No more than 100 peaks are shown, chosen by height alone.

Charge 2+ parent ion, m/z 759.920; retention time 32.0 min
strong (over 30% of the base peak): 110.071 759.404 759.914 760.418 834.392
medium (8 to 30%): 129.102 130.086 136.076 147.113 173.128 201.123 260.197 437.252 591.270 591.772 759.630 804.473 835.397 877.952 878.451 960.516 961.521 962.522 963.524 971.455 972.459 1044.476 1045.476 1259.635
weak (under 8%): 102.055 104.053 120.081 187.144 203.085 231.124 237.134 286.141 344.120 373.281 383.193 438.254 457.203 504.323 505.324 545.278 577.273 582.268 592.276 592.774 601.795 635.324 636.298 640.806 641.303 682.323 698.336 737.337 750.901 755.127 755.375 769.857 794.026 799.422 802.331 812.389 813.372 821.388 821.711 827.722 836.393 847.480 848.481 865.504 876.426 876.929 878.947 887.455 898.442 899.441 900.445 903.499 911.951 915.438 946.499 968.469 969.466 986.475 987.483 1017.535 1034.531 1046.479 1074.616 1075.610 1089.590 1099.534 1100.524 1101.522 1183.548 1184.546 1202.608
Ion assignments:
* 147.113 = y1 +K
* 260.197 = y2 +I
* 962.522 = y9
* 799.422 = b7
* 946.499 = b8 +F
* 1017.535 = b9 +A
* 1202.608 = b11 +NA
* 1259.635 = b12 +G
* 129.102 = y1-H2O
* 130.086 = y1-NH3
* 759.914 = precursor(2+)
* 102.055 = E immonium
* 120.081 = F immonium
* 760.418 = precursor(2+) iso1
* 963.524 = y9 iso1
Putative peptide: ARELSELFANAGIK
Match confidence: 90%
Other possibilities: none in contention
Chemical formula: C67H111N19O21
Monoisotopic mass: 1517.8202 Da
Share of listed intensity explained: 30%
Source protein: 2-dehydropantoate 2-reductase (Amuc_1859, B2UN62)
Residues: 159-172
Protein's organism: Akkermansia muciniphila
Measured neutral mass: 1517.825 Da
Residues the ladder does not order: A1-S5, E6-L7, N10-A11
Apparently also in the isolation window: TWNREDLEHVTLEQALKHPTWSMGR (4+), giving y6 737.337, y7 834.392, y8 971.455, b8 1044.476

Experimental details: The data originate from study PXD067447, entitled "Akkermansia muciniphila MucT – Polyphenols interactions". In terms of species, the sample is from Akkermansia muciniphila ATCC BAA-835. The sample: strain: MucT (ATCC BAA-835); material: cells; medium: basal medium; treatment: vehicle control; time: 21 h. Enzyme used for proteolysis: trypsin. MS instrument: Orbitrap Exploris 480 | fragmentation: HCD.